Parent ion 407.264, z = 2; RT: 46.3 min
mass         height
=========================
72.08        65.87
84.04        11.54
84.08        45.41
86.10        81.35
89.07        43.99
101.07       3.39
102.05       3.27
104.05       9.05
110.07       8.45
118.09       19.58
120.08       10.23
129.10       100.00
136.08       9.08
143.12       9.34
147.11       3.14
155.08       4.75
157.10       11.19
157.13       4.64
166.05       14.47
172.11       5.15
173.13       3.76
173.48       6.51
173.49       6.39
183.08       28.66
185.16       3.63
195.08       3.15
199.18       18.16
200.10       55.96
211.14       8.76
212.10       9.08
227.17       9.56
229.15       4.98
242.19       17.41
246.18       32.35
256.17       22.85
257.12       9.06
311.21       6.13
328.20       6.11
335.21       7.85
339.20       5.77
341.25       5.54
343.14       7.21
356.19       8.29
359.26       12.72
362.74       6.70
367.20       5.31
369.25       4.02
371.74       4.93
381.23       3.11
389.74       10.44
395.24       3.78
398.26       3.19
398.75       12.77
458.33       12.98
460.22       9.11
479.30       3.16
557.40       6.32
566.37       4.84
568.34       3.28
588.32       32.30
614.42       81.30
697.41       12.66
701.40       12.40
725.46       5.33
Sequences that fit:
1) AQGVVLKV | secure
Mods: none
Calculated mass: 812.5120 Da
Explained intensity: 68%
Cleavages seen: 7 of 7
Source protein: Actin-related protein 2/3 complex subunit 5-like protein (ARPC5L, Q9BPX5)
Protein's organism: Homo sapiens
Measured neutral mass: 812.513 Da
Ions assigned: 129.10 (int GV-CO) | 86.10 (immonium L/I) | 614.42 (y6) | 72.08 (immonium V) | 200.10 (b2) | 84.08 (immonium K-NH3) | 246.18 (y2) | 183.08 (b2-NH3) | 256.17 (int GVV) | 118.09 (y1) | 242.19 (int LK) | 458.33 (y4) | 398.75 (precursor-NH3^2+) | 359.26 (y3) | 84.04 (immonium Q-NH3) | 157.10 (int GV) | 257.12 (b3) | 356.19 (b4) | 557.40 (y5) | 328.20 (a4) | 341.25 (y3-H2O) | 725.46 (y7-NH3) | 172.11 (a2) | 229.15 (y2-NH3) | 371.74 (y7^2+) | 369.25 (int GVVL) | 101.07 (immonium Q) | 568.34 (b6) | 398.26 (precursor-H2O^2+)

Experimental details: Species: Homo sapiens. Digestion protocol: none (no protease). Recorded with HCD fragmentation (instrument: Orbitrap Fusion).